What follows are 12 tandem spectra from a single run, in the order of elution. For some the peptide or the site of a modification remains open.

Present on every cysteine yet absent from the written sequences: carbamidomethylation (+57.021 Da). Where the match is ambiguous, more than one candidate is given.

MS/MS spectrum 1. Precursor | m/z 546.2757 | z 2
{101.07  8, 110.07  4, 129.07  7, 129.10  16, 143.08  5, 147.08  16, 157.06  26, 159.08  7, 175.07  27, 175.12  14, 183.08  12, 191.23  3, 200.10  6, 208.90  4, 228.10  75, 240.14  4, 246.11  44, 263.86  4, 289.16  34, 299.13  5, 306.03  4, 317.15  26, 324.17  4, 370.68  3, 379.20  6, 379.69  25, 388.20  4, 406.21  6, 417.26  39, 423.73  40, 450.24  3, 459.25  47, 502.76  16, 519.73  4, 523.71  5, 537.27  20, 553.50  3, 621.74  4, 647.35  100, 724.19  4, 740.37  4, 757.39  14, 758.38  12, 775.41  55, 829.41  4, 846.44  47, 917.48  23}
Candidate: SSAAQTEKGGR
Confidence: high
Runners-up: -
Modified residues: none | Elemental formula: C42H74N16O18 | Theoretical neutral mass: 1090.5367 Da | Matched intensity: 89% | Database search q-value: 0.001 | From protein: Glutaryl-CoA dehydrogenase, mitochondrial (GCDH, Q92947) | Taxon: Homo sapiens | Residues whose order the peaks leave open: T6-E7
Fragment matches:
* 647.35 = y6
* 228.10 = b3-H2O
* 775.41 = y7
* 459.25 = y9++
* 846.44 = y8
* 246.11 = b3
* 423.73 = y8++
* 417.26 = y4
* 289.16 = y3
* 175.07 = b2
* 317.15 = b4
* 157.06 = b2-H2O
* 379.69 = y7-NH3++
* 917.48 = y9
* 537.27 = prec-H2O++
* 502.76 = y10++
* 147.08 = a2
* 757.39 = y7-H2O
* 175.12 = y1
* 758.38 = y7-NH3
* 101.07 = Imm-Q
* 159.08 = internal-SA
* 200.10 = internal-AQ
* 379.20 = y7-H2O++
* 143.08 = internal-AA
* 299.13 = b4-H2O
* 388.20 = y7++
* 324.17 = y6++
* 829.41 = y8-NH3
* 450.24 = y9-H2O++

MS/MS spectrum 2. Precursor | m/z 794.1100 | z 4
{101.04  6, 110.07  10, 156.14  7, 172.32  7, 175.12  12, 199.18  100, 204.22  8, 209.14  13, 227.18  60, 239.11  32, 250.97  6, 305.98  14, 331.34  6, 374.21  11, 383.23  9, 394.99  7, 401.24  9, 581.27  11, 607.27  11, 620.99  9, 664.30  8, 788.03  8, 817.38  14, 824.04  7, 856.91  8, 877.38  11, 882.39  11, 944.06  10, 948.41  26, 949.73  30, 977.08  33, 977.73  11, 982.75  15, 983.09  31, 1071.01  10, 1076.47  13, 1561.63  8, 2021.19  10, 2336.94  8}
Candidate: LLVSMCQGNRDEN[+0.9840]QSINHQMAQEDAQR
Confidence: very low
Runners-up: LLVSMCQGN[+0.9840]RDENQSINHQMAQEDAQR - very low; LLVSMCQGNRDENQSINHQMAQEDAQR as its M+1 isotope - very low; LLVSMCQ[+0.9840]GNRDENQSINHQMAQEDAQR - very low
Fragment matches for the first candidate:
* 199.18 = a2
* 227.18 = b2
* 983.09 = y25+++
* 948.41 = y8
* 817.38 = y7
* 1076.47 = y9
* 175.12 = y1
* 607.27 = y10++
* 374.21 = y3
* 877.38 = y22+++
* 110.07 = Imm-H
* 664.30 = y11++
* 824.04 = y21+++

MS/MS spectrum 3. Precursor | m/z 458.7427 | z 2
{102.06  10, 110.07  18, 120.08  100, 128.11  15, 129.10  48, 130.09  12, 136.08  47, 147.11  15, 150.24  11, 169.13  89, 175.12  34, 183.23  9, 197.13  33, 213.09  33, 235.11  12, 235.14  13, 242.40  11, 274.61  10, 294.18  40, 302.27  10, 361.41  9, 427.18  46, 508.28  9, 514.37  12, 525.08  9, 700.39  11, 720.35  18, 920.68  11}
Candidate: [+26.0157]-VAPDVDFK
Confidence: fairly high
Runners-up: -
Modified residues: an acetaldehyde adduct on the N-terminus | Theoretical neutral mass: 915.4702 Da | Matched intensity: 64% | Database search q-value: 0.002 | From protein: Aminoacylase-1 (ACY1, Q03154) | Taxon: Homo sapiens | Residues whose order the peaks leave open: V1-A2, D4-V5, D6-F7
Fragment matches:
* 120.08 = Imm-F
* 169.13 = a2
* 129.10 = y1-H2O
* 427.18 = internal-PDVD
* 294.18 = b3
* 197.13 = b2
* 213.09 = internal-PD
* 720.35 = y6
* 147.11 = y1
* 130.09 = y1-NH3
* 508.28 = b5

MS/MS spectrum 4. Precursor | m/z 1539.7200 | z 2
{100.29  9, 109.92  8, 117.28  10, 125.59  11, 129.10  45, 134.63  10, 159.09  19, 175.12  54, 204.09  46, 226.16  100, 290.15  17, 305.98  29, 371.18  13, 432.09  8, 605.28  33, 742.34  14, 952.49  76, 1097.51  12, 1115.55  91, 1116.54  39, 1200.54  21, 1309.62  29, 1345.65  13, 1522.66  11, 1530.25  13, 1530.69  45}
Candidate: WTTAPKPTMADELYNQDYPIHSVEDR as its M+1 isotope
Confidence: fairly high
Runners-up: -
Modified residues: none | Elemental formula: C136H201N35O45S | Theoretical neutral mass: 3076.4237 Da | Matched intensity: 63% | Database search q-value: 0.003 | From protein: Glycine amidinotransferase, mitochondrial (GATM, P50440) | Taxon: Homo sapiens | Residues whose order the peaks leave open: W1-A4, P5-D17, P19-I20, S22-E24
Fragment matches:
* 226.16 = internal-PK
* 1115.55 = y9
* 952.49 = y8
* 175.12 = y1
* 1530.69 = prec-NH3++
* 605.28 = y5
* 1309.62 = y22++
* 159.09 = Imm-W
* 290.15 = y2
* 742.34 = y6
* 371.18 = b3-H2O

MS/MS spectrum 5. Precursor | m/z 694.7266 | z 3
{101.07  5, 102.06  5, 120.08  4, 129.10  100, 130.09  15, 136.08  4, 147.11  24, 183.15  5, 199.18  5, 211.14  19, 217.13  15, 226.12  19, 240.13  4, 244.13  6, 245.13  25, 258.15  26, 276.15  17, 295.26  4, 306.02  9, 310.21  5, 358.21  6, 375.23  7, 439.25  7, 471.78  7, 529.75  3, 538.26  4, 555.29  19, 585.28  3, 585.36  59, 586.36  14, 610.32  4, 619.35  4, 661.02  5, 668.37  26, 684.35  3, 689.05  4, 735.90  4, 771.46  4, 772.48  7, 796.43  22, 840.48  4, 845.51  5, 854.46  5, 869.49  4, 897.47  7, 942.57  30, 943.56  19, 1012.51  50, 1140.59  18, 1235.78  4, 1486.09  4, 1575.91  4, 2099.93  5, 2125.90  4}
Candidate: [+42.0106]-LRNELQTDKPFIPLVEK
Confidence: fairly high
Runners-up: -
Modified residues: acetylation on the N-terminus | Elemental formula: C95H156N24O28 | Theoretical neutral mass: 2081.1521 Da | Matched intensity: 81% | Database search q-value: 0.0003 | From protein: Damage-control phosphatase ARMT1 (ARMT1, Q9H993) | Taxon: Homo sapiens | Residues whose order the peaks leave open: L1-E4, F11-I12, P13-L14
Fragment matches:
* 129.10 = y1-H2O
* 585.36 = y5
* 1012.51 = b8
* 942.57 = y8
* 258.15 = y2-H2O
* 668.37 = b5
* 245.13 = internal-PF
* 147.11 = y1
* 796.43 = b6
* 555.29 = b4
* 211.14 = internal-IP
* 1140.59 = b9
* 276.15 = y2
* 130.09 = y1-NH3
* 217.13 = internal-PF-CO
* 439.25 = internal-PLVE
* 471.78 = y8++
* 897.47 = b7
* 375.23 = y3
* 358.21 = internal-PFI
* 244.13 = internal-DK
* 845.51 = y7
* 310.21 = internal-PLV
* 183.15 = internal-IP-CO
* 854.46 = b14++
* 101.07 = Imm-Q
* 102.06 = Imm-E
* 869.49 = a7
* 120.08 = Imm-F
* 689.05 = prec-NH3+++
* 610.32 = b10-H2O++
* 538.26 = b4-NH3
* 684.35 = b11-NH3++

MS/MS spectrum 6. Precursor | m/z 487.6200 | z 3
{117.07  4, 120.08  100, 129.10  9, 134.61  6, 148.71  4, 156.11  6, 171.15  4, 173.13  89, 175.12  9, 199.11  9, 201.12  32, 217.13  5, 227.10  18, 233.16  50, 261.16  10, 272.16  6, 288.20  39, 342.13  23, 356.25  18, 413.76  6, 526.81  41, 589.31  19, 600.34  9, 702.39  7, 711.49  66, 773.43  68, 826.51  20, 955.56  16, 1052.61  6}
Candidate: LFFPEDPVKIVR as its M+1 isotope
Confidence: high
Runners-up: -
Modified residues: none | Elemental formula: C71H110N16O17 | Theoretical neutral mass: 1458.8235 Da | Matched intensity: 57% | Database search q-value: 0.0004 | From protein: 5-phosphohydroxy-L-lysine phospho-lyase (PHYKPL, Q8IUZ5) | Taxon: Homo sapiens | Residues whose order the peaks leave open: L1-F2, P7-V11
Fragment matches:
* 120.08 = Imm-F
* 711.49 = y6
* 233.16 = a2
* 526.81 = y9++
* 342.13 = internal-PED
* 826.51 = y7
* 227.10 = internal-PE
* 356.25 = y6++
* 955.56 = y8
* 261.16 = b2
* 600.34 = y10++
* 175.12 = y1
* 199.11 = internal-PE-CO
* 1052.61 = y9
* 413.76 = y7++

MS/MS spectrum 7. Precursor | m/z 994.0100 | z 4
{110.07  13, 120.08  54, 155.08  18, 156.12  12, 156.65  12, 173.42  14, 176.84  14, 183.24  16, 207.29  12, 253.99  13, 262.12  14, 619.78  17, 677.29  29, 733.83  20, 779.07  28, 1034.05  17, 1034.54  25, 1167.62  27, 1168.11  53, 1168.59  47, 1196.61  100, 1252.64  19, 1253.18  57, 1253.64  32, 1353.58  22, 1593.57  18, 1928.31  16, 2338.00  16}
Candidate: DPNPMHIDATFNIIGPGIVLSN[+0.9840]PDRPCHQIDLFKK as its M+2 isotope
Confidence: low
Runners-up: DPNPMHIDATFNIIGPGIVLSNPDRPCHQ[+0.9840]IDLFKK as its M+2 isotope - very low
Fragment matches for the first candidate:
* 1196.61 = y21++
* 1253.18 = y22++
* 120.08 = Imm-F
* 1168.11 = y20++
* 1253.64 = y33+++
* 677.29 = b12++
* 779.07 = y20+++
* 1034.54 = y17++
* 1353.58 = b12
* 733.83 = b13++
* 155.08 = internal-GP
* 262.12 = internal-FN
* 110.07 = Imm-H

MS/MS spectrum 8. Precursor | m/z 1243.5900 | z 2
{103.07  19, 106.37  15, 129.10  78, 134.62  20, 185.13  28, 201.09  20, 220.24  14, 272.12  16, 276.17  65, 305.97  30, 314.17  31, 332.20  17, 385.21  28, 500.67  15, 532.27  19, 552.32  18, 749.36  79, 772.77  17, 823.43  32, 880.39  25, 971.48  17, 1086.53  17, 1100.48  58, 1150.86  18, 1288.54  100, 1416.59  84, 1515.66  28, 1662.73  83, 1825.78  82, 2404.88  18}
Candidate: LAEAFKYFVQGMGYMPSASMTR as its M+1 isotope
Confidence: high
Runners-up: -
Modified residues: none | Elemental formula: C112H169N27O31S3 | Theoretical neutral mass: 2484.1640 Da | Matched intensity: 73% | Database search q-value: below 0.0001 | From protein: Protein NDRG1 (NDRG1, Q92597) | Taxon: Homo sapiens | Residues whose order the peaks leave open: L1-A2, G11-M12, G13-Y14, P16-M20, T21-R22
Fragment matches:
* 1288.54 = y12
* 1416.59 = y13
* 1662.73 = y15
* 1825.78 = y16
* 749.36 = y7
* 276.17 = y2
* 1100.48 = y10
* 823.43 = b7
* 314.17 = b3
* 1515.66 = y14
* 185.13 = b2
* 385.21 = b4
* 880.39 = y8
* 201.09 = internal-AE
* 532.27 = b5
* 1086.53 = y19++
* 272.12 = internal-AEA

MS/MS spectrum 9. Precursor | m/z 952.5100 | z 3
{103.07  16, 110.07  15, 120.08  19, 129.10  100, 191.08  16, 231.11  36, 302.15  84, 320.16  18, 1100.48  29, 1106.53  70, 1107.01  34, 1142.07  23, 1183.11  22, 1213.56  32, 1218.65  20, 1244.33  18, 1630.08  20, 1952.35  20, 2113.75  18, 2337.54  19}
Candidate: FTAVAQTDLKEPLKVLGITDMFDSSK as its M+1 isotope
Confidence: low
Runners-up: -
Fragment matches:
* 129.10 = y1-H2O
* 302.15 = b3-H2O
* 231.11 = b2-H2O
* 1213.56 = y11
* 1100.48 = y10
* 1183.11 = y21++
* 1218.65 = y22++
* 120.08 = Imm-F
* 320.16 = b3

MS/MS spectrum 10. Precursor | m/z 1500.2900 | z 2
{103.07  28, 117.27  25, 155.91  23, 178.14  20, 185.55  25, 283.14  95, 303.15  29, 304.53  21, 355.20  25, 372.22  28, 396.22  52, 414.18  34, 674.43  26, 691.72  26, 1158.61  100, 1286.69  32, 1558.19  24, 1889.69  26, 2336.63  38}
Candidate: MPGQLPILEGEVFDSVKPGLSAFVDQPK as its M+1 isotope
Confidence: low
Runners-up: -
Fragment matches:
* 1158.61 = y11
* 283.14 = internal-PGQ
* 396.22 = internal-PGQL
* 414.18 = b4
* 1286.69 = y12
* 372.22 = y3
* 355.20 = y3-NH3

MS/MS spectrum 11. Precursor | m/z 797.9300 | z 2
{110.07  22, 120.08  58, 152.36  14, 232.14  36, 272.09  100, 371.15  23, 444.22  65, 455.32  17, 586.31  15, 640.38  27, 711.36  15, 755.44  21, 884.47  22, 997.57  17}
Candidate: [+42.0106]-DNVLNLEVVLPDGR
Confidence: fairly high
Runners-up: -
Modified residues: acetylation on the N-terminus | Elemental formula: C69H115N19O24 | Theoretical neutral mass: 1593.8362 Da | Matched intensity: 66% | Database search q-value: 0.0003 | From protein: Probable D-lactate dehydrogenase, mitochondrial (LDHD, Q86WU2) | Taxon: Homo sapiens | Residues whose order the peaks leave open: D1-N2, L4-N5, V8-L10, P11-D12, G13-R14
Fragment matches:
* 272.09 = b2
* 444.22 = y4
* 232.14 = y2
* 371.15 = b3
* 884.47 = y8
* 755.44 = y7
* 997.57 = y9
* 711.36 = b6

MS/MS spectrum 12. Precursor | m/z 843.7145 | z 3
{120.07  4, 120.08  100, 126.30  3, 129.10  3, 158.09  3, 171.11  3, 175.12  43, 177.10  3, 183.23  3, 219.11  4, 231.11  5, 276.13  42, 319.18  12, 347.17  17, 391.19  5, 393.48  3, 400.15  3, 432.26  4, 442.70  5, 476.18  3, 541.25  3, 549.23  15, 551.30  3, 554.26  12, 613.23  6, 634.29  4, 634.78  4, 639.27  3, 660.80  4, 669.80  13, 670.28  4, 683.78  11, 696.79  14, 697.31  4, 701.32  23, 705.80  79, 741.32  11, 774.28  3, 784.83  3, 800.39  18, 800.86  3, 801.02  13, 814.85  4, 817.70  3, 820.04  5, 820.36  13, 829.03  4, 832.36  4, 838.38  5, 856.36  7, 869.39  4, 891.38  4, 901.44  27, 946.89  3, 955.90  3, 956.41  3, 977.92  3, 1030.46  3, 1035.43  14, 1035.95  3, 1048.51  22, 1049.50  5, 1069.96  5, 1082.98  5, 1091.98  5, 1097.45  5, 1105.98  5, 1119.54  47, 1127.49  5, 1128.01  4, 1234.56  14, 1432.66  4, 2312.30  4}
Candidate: AGFALDEGIANPTDAFTVFYSER with a calcium ion in place of two protons (+37.947 Da); the site is not settled
Confidence: fairly high
Runners-up: -
From protein: Aminoacylase-1 (ACY1, Q03154) | Taxon: Homo sapiens
Fragment matches:
* 120.08 = Imm-F
* 1119.54 = y9
* 175.12 = y1
* 276.13 = b3
* 901.44 = y7
* 701.32 = y5
* 1048.51 = y8
* 800.39 = y6
* 347.17 = b4
* 1234.56 = y10
* 1035.43 = y18++
* 801.02 = y21+++
* 319.18 = a4
* 554.26 = y4
* 1082.98 = y19-H2O++
* 1127.49 = y20++
* 391.19 = y3
* 1091.98 = y19++
* 1097.45 = b11
* 1432.66 = y12
* 219.11 = internal-FA
* 800.86 = y14-NH3++
* 977.92 = y17++
* 171.11 = internal-GI
* 158.09 = y1-NH3

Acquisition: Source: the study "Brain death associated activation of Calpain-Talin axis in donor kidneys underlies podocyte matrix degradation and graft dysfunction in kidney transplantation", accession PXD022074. Species sampled: Homo sapiens. Sample details: run type: fraction series; material: kidney cortex biopsy, pooled; fraction: gel slice 14. Peptides were generated by digestion with trypsin. The data come from Q Exactive HF.